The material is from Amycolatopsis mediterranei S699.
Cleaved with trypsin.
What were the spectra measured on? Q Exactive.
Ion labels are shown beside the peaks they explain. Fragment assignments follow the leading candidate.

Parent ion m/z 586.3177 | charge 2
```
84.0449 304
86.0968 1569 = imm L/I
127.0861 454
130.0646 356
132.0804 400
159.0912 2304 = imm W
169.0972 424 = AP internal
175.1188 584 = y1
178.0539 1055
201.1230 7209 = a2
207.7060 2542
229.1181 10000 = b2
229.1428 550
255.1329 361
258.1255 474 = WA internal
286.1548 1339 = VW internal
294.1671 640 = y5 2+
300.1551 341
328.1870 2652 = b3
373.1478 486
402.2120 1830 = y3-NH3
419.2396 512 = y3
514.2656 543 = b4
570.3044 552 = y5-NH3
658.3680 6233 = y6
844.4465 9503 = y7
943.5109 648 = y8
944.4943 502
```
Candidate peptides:
1. DLVWAPAPFR (confident, 99%)
Chemical formula: C57H82N14O13 | Mass error: +1.9 ppm | Taxon: Amycolatopsis mediterranei | Neutral mass: 1170.621 Da | Residues the ladder does not order: D1-L2, P6-A7, P8-F9